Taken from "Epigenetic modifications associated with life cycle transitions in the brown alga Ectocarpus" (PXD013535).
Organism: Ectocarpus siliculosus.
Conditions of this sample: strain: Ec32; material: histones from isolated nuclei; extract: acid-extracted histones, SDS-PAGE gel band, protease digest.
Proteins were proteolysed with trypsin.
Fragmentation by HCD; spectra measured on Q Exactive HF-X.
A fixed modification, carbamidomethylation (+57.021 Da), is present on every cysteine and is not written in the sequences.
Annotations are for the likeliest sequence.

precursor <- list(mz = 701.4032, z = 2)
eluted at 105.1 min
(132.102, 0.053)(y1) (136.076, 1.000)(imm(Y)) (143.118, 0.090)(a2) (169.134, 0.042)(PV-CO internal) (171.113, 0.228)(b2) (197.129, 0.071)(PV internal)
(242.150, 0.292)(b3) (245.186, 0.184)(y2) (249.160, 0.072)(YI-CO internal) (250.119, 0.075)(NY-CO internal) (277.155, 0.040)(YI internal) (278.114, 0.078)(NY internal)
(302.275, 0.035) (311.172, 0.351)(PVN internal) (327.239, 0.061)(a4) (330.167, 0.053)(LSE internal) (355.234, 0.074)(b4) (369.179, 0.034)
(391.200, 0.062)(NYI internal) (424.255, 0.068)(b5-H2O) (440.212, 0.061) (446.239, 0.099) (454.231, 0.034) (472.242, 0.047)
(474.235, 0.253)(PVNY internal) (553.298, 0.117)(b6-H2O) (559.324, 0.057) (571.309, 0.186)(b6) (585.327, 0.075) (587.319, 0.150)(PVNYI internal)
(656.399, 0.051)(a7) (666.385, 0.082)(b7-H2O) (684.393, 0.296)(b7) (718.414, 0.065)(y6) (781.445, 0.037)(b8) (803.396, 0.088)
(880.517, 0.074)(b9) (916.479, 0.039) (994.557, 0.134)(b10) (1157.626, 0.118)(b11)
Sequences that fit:
  VAALSELPVNYIL, probability 99%
Elemental formula: C66H108N14O19
Theoretical neutral mass: 1400.7915 Da
Mass error: +0.2 ppm
Backbone bonds with an ion: 10 of 12
Source protein: transketolase (Esi_0002_0327, D7FQF5)
Peptide ends: one end was not made by the enzyme
Residues whose order the peaks leave open: V1-A2, S5-E6